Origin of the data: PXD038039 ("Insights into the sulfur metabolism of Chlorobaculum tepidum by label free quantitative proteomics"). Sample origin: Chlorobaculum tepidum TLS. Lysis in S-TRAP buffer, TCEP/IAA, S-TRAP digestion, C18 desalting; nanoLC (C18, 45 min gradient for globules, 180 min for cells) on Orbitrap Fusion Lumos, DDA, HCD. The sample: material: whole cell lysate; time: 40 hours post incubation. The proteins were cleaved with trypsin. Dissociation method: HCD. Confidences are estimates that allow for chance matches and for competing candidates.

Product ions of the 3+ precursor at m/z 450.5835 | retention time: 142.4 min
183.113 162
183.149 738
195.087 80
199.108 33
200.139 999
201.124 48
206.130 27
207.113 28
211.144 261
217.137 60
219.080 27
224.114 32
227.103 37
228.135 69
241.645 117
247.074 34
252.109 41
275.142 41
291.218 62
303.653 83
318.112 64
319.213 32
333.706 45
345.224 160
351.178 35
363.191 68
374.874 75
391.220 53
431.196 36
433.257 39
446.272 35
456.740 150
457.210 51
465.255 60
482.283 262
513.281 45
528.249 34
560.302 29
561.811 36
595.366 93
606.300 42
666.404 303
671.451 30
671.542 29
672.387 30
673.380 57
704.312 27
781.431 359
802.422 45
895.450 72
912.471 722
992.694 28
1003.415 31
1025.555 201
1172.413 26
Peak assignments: y3 +GLR 345.224, y4 +H 482.283, y4^2 241.645, y5 +I 595.366, y6 +A 666.404, y6^2 333.706, y7 +D 781.431, y7^2 391.220, y8 +M 912.471, y8^2 456.740, y9 +I 1025.555, y9^2 513.281, y10^2 +P 561.811, y10^3 374.874, b2 +NI 228.135, y4-17 465.255, y8-17 895.450, a2 200.139, int(IP-28) 183.149, int(HG) 195.087, int(IP) 211.144, int(MD-28) 219.080, int(MD) 247.074, int(MDA) 318.112, int(IMDA) 431.196, int(PIMD) 457.210, int(PIMDA) 528.249
First choice: NIPIMDAIHGLR (99%)
Modified residues: none
Calculated monoisotopic mass: 1348.7285 Da
Backbone bonds with an ion: 8 of 11
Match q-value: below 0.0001
Protein match: Succinate/fumarate oxidoreductase, iron-sulfur protein, putative (CT2041, Q8KAW0)
Residues: 234-245
Protein's organism: Chlorobaculum tepidum